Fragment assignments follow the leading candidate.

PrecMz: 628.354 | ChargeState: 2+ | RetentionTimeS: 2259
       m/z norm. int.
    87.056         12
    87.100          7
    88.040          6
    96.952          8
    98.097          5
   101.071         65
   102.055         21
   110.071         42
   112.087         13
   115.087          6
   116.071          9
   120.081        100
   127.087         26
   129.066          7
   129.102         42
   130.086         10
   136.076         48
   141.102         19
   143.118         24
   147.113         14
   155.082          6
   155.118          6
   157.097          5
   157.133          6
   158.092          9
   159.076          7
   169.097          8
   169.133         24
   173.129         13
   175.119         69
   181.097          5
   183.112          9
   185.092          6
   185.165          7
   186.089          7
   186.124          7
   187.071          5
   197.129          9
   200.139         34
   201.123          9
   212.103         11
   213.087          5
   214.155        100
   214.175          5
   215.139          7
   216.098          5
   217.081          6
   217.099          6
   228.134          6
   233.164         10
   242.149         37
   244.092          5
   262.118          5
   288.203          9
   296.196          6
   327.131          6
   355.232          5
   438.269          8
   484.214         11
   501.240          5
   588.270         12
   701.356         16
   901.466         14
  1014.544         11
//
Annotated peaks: [(175.119, "y1"), (501.240, "y4"), (588.270, "y5"), (701.356, "y6"), (901.466, "y8"), (1014.544, "y9"), (129.066, "b1"), (242.149, "b2"), (355.232, "b3"), (158.092, "y1-NH3"), (484.214, "y4-NH3"), (438.269, "b4-H2O"), (101.071, "a1"), (214.155, "a2"), (327.131, "int PND"), (87.056, "immonium N"), (88.040, "immonium D"), (112.087, "immonium R-NH3")]
Shortlist:
- [+57.0215]-AILTVLSPNDR (prob. 0.85)
Calculated monoisotopic mass: 1254.6932 Da; Bonds covered: 7 of 10; Measured neutral mass: 1254.693 Da; Order not shown by the fragments: T4-V5, P8-D10

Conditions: Protease: trypsin. Precursor fragmentation: HCD.